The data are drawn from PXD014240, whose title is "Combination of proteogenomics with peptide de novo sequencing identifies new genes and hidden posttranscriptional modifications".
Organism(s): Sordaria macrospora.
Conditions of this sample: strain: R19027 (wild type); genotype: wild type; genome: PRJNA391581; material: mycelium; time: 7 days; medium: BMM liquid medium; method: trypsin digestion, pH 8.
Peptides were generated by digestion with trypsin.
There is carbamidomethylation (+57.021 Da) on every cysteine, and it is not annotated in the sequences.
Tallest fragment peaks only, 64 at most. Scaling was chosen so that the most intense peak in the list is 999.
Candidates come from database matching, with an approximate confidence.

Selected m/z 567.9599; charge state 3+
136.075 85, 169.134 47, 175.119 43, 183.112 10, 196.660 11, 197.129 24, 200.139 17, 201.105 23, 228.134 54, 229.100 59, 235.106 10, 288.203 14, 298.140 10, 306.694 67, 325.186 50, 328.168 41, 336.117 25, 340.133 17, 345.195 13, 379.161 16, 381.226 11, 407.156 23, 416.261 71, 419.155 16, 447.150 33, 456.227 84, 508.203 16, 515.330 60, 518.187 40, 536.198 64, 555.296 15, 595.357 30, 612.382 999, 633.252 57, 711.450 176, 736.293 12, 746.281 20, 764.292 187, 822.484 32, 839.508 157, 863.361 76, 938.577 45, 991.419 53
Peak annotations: 136.075 = Imm-Y, 169.134 = internal VP-CO, 175.119 = y1, 197.129 = internal VP, 200.139 = internal VQ-CO, 201.105 = internal PM-CO, 228.134 = internal VQ, 229.100 = internal PM, 235.106 = internal YA, 288.203 = y2, 298.140 = internal AEP, 306.694 = y5(2+), 325.186 = internal QVP, 328.168 = internal PMV, 336.117 = b3, 379.161 = a4, 407.156 = b4, 416.261 = y3, 456.227 = internal PMVQ, 508.203 = a5, 515.330 = y4, 518.187 = b5-H2O, 536.198 = b5, 555.296 = internal PMVQV, 595.357 = y5-NH3, 612.382 = y5, 633.252 = b6, 711.450 = y6, 736.293 = a7, 746.281 = b7-H2O, 764.292 = b7, 822.484 = y7-NH3, 839.508 = y7, 863.361 = b8, 938.577 = y8, 991.419 = b9
Proposed sequence: N(deam)GYAEPMVQVPVQIR
Match probability: 98%
Matched intensity: 96%; Bond coverage: 12 of 14; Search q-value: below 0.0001; Observed mass: 1700.858 Da